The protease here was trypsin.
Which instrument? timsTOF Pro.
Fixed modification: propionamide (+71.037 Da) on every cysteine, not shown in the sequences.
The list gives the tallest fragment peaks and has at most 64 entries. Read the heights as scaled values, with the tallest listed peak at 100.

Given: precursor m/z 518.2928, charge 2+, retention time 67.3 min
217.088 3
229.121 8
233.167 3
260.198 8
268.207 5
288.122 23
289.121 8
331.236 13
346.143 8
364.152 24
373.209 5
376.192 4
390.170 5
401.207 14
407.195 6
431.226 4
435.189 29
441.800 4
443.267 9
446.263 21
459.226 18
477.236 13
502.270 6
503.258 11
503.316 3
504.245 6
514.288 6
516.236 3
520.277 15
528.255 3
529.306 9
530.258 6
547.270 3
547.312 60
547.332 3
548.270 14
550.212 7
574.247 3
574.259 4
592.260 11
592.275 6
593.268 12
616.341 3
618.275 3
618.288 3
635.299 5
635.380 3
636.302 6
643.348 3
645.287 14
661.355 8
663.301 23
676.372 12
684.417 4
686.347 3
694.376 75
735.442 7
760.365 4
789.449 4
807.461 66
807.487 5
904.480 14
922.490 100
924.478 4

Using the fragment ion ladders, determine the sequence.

The precursor ion at m/z 518.2928 carries charge 2+, so its neutral mass is 1034.571 Da.

y ladder (C-terminus first), start = water + proton (19.018):
y2 260.198: +241.180 = perhaps K + L/I (order unknown)
y3 331.236: +71.038 = A
y4 446.263: +115.027 = D
y5 547.312: +101.049 = T
y6 694.376: +147.064 = F
y7 807.461: +113.085 = L/I
y8 922.490: +115.029 = D
Between the last y ion and the whole peptide (MH+): 113.09 = L/I

Combined: LDLFTDA<gap 241.180>. These steps give only the mass of each gap. Leu and Ile weigh the same, so both are written L.

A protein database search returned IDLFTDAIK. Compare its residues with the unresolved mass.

IK accounts for the 241.180 gap (calc. 241.179).
Peptide mass: 1034.565 Da (calculated).

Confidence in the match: confident
Peak identities:
229.12  b2
260.20  y2
288.12  int TDA
331.24  y3
346.14  int FTD-H2O
364.15  int FTD
401.21  int TDAI
435.19  int FTDA
446.26  y4
477.24  int DLFT
529.31  y5-H2O
547.31  y5
676.37  y6-H2O
694.38  y6
789.45  y7-H2O
807.46  y7
904.48  y8-H2O
922.49  y8